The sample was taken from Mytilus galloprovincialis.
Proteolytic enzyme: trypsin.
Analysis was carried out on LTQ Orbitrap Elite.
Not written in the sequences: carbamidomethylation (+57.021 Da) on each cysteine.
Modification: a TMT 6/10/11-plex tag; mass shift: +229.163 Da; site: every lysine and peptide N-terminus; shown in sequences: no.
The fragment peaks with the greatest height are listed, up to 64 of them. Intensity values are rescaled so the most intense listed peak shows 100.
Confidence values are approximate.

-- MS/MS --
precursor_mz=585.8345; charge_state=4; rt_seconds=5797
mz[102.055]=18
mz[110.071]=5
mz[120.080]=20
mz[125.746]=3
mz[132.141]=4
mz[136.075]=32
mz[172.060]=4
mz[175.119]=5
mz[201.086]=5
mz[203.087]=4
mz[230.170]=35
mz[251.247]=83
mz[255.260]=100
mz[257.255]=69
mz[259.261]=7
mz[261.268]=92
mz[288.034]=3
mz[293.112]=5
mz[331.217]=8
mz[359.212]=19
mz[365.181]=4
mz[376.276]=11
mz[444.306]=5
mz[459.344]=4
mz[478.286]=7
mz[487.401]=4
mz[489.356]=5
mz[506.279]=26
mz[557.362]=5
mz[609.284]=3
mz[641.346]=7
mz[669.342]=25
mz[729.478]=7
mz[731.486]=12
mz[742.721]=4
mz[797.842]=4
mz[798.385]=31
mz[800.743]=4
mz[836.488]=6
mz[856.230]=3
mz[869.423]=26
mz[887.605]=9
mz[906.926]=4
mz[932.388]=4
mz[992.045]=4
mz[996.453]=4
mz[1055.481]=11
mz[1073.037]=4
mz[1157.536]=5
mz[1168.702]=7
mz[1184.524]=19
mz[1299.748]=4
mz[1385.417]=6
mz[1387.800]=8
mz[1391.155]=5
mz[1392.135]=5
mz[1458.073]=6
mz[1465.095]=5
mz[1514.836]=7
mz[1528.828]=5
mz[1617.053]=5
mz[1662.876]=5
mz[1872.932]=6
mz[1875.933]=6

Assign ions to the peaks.
376.276  y1 +K
887.605  y4 +PGK
444.306  y4(2+)
836.488  y11(2+)
359.212  b1 +E
506.279  b2 +F
669.342  b3 +Y
798.385  b4 +E
869.423  b5 +A
1055.481  b7 +EG
1184.524  b8 +E
331.217  a1
478.286  a2
641.346  a3
102.055  immonium E
120.080  immonium F
136.075  immonium Y
230.170  intact tag

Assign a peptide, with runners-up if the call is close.
EFYEAEGELRPGKK (0.99)

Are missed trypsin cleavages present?
Number missed: 1, directly after K13.

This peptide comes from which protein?
Transcriptional coactivator p15 (PC4) C-terminal domain-containing protein (MGAL_10B093231, A0A8B6C4L7), residues 91 to 104.

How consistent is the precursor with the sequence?
We calculate m/z 585.8346, so the error is -0.2 ppm.